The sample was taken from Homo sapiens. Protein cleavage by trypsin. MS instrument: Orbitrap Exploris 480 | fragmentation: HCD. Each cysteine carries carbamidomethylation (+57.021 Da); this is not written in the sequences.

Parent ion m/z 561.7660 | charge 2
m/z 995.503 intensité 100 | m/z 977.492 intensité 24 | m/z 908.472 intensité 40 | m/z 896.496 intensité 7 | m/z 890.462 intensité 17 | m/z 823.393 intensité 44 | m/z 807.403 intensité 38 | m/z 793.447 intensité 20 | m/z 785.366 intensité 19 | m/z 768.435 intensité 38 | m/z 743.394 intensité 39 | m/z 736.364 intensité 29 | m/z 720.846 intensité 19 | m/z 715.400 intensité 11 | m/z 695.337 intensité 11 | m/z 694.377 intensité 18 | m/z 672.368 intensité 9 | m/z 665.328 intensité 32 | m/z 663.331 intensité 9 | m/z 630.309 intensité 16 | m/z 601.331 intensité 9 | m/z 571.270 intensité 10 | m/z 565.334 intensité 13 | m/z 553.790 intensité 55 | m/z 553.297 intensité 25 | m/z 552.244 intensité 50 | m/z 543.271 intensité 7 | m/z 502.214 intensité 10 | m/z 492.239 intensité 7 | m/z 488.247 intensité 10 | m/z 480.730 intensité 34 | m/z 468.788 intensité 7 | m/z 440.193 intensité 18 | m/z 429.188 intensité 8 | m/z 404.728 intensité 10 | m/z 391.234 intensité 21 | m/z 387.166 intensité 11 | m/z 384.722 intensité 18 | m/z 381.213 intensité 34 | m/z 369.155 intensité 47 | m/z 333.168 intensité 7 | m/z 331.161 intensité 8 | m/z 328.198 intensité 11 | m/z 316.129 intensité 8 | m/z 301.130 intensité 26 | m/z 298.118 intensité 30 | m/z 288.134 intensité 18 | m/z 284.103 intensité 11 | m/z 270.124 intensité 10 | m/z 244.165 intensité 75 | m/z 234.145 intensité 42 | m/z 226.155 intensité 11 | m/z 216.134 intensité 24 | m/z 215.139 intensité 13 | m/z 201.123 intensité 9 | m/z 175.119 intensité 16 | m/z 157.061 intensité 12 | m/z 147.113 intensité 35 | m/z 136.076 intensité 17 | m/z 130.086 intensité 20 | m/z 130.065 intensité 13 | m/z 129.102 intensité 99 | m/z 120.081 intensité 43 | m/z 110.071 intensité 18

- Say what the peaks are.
  147.113 -> y1 +K | 234.145 -> y2 +S | 552.244 -> y5 +GNM[Oxidation] | 665.328 -> y6 +L | 333.168 -> y6^2+ | 736.364 -> y7 +A | 807.403 -> y8 +A | 316.129 -> b2 +EW | 387.166 -> b3 +A | 129.102 -> y1-18 | 130.086 -> y1-17 | 216.134 -> y2-18 | 488.247 -> y5-64 | 601.331 -> y6-64 | 672.368 -> y7-64 | 298.118 -> b2-18 | 369.155 -> b3-18 | 440.193 -> b4-18 | 288.134 -> a2

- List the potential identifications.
  EWAALGNM[Oxidation]SK
Estimated probability: 0.99
Another precursor seems to contribute: KSDVEAIFSK, 2+, precursor 562.30. Ions: 331.161 -> b3 | 381.213 -> y3 | 565.334 -> y5 | 630.309 -> b6 | 694.377 -> y6 | 743.394 -> b7 | 793.447 -> y7 | 890.462 -> b8 | 908.472 -> y8 | 977.492 -> b9 | 995.503 -> y9